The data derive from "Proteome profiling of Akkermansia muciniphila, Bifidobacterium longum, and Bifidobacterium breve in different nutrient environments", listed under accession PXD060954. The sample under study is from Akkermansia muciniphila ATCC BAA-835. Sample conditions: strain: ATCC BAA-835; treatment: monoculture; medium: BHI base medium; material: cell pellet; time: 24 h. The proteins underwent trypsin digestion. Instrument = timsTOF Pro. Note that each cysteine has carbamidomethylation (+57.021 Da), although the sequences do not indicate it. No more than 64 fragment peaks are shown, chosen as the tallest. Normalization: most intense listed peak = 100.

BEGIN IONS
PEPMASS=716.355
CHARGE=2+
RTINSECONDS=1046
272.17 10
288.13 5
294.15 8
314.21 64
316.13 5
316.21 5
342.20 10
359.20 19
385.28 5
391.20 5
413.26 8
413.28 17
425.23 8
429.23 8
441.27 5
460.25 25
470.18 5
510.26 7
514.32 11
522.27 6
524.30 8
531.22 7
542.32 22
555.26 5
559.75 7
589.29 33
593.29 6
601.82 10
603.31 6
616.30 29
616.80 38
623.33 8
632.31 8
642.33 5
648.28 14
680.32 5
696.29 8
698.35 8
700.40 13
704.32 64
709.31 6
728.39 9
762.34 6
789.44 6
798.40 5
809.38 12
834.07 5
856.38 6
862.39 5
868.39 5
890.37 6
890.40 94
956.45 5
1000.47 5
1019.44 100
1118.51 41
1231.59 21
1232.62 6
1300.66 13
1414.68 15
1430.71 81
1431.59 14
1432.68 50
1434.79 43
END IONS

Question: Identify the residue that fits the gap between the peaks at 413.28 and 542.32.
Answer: The gap amounts to 129.04; the matching residue is glutamate (E) at residue mass 129.04.

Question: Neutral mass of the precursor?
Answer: By the relation M = (m/z − 1.00728) × 2, M is 1430.695 Da.

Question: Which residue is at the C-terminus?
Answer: Arginine [R].

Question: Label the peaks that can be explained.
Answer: y2 (272.17), b3 (314.21), int(LVE) (342.20), y3 (359.20), a4 (385.28), b4 (413.28), int(VLVE) (441.27), y4 (460.25), a5 (514.32), b5-H2O (524.30), b5 (542.32), y9++ (559.75), y5 (589.29), y10++ (616.30), y10++ M+1 (616.80), a6 (700.40), y6 (704.32), b6 (728.39), y7 (890.40), y8 (1019.44), y9 (1118.51), y10 (1231.59)

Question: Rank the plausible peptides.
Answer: TVLVEWDETSPR 99%

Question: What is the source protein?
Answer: Glycosyl hydrolase family 109 protein 1 (Amuc_0017, B2UL75), residues 334 to 345.